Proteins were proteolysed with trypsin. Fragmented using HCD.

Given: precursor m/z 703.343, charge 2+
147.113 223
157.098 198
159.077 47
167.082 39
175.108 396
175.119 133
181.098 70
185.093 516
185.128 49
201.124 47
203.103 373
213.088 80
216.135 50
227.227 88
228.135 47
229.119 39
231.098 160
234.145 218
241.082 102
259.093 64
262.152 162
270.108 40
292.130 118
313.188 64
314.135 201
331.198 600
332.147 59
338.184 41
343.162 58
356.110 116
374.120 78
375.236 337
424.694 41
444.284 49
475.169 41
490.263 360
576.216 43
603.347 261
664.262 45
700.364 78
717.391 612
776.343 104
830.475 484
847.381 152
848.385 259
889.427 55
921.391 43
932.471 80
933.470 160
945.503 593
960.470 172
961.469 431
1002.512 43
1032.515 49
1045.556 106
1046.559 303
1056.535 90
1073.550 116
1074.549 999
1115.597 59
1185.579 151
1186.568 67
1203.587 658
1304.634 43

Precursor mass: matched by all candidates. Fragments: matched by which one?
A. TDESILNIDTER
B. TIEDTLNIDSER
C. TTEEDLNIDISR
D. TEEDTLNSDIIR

Answer: C, TTEEDLNIDISR. Counting the matched b and y ions gives 2 for A, 2 for B, 14 for C and 9 for D.

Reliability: 0.99
Peak labels:
mz,ion
175.108,a(2)
175.119,y(1)
185.093,b(2)-H2O
201.124,IS internal
203.103,b(2)
213.088,TE-H2O internal
228.135,LN internal
229.119,DL internal
231.098,TE internal
241.082,EE-H2O internal
259.093,EE internal
262.152,y(2)
314.135,b(3)-H2O
332.147,b(3)
343.162,DLN internal
356.110,EED-H2O internal
374.120,EED internal
375.236,y(3)
475.169,TEED internal
490.263,y(4)
576.216,b(5)
603.347,y(5)
700.364,y(6)-NH3
717.391,y(6)
830.475,y(7)
945.503,y(8)
1056.535,y(9)-H2O
1074.549,y(9)
1185.579,y(10)-H2O
1186.568,y(10)-NH3
1203.587,y(10)
1304.634,y(11)